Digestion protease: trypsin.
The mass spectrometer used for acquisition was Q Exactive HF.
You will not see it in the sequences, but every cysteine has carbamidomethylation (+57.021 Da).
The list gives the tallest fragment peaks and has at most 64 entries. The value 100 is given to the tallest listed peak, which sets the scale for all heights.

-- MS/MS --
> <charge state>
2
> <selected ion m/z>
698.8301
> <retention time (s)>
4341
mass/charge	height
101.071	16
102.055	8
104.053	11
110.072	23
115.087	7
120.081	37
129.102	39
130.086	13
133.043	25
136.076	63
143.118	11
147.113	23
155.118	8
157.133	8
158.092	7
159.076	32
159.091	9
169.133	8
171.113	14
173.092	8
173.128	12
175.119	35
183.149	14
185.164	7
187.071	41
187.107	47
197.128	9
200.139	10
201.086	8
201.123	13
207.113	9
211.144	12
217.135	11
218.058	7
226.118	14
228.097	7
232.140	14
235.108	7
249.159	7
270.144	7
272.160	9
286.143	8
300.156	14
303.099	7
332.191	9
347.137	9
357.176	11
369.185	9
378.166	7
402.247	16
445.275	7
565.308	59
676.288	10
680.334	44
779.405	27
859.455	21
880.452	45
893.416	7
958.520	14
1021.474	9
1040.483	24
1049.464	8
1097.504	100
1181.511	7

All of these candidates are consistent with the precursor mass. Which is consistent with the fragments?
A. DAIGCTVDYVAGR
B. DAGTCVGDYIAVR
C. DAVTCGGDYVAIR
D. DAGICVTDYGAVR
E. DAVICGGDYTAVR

Which one? A, DAIGCTVDYVAGR. The b and y ions that match come to 12 for A, 2 for B, 3 for C, 8 for D and 3 for E.

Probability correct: 99%
Fragment annotation: [(133.043, "immonium C(cam)"), (136.076, "immonium Y"), (143.118, "int. IG-CO"), (158.092, "y1-NH3"), (159.076, "a2"), (171.113, "int. IG"), (173.128, "int. TV-CO"), (175.119, "y1"), (187.071, "b2"), (201.123, "int. TV"), (218.058, "int. GC"), (232.140, "y2"), (272.160, "a3"), (300.156, "b3"), (357.176, "b4"), (378.166, "int. VDY"), (402.247, "y4"), (565.308, "y5"), (680.334, "y6"), (779.405, "y7"), (880.452, "y8"), (1040.483, "y9"), (1097.504, "y10")]